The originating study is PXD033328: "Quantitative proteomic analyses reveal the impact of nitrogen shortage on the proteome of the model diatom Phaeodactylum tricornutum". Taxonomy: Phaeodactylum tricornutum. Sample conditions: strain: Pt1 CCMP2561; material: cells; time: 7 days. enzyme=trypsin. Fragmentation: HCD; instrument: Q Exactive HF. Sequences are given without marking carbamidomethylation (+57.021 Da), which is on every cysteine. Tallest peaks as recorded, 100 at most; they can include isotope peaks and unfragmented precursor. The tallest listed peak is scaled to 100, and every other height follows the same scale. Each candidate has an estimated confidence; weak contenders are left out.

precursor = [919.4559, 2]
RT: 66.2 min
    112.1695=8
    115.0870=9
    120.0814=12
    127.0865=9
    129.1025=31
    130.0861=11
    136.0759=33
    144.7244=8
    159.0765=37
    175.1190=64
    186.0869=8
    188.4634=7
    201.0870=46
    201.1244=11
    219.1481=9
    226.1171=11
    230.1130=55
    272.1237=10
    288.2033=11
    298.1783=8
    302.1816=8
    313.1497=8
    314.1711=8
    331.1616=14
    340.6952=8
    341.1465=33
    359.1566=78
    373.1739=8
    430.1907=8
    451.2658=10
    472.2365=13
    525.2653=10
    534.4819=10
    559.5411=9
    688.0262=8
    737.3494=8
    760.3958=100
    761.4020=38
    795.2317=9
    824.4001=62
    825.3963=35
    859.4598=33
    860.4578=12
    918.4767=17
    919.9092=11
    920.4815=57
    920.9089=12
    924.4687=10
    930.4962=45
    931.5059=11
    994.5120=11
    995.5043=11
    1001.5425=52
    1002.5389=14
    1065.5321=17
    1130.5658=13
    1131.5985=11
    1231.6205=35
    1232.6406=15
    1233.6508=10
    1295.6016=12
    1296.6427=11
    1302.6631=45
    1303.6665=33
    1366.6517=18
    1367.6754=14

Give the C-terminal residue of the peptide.
R, that is, arginine.

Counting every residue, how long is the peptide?
17 amino acid residues.

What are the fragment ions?
175.1190,y1 +R
288.2033,y2 +L
451.2658,y3 +Y
824.4001,y6 +PM[Oxidation]E
994.5120,y8 +AV
1065.5321,y9 +A
1366.6517,y12 +ATE
159.0765,b2 +SA
230.1130,b3 +A
359.1566,b4 +E
472.2365,b5 +I
760.3958,y6-CH4SO
1001.5425,y9-CH4SO
1302.6631,y12-CH4SO
341.1465,b4-H2O
525.2653,b6-H2O
331.1616,a4
272.1237,int AAE
314.1711,int AEI
373.1739,int ATEA
136.0759,imm(Y)
761.4020,y6-CH4SO+i
825.3963,y6+i
1002.5389,y9-CH4SO+i
1303.6665,y12-CH4SO+i

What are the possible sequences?
SAAEIATEAAVPM[Oxidation]EYLR, near certain, 99%

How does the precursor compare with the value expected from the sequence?
The theoretical value, m/z 919.4537, yields a relative error of +2.4 ppm.

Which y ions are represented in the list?
y1, y2, y3, y6, y8, y9 and y12.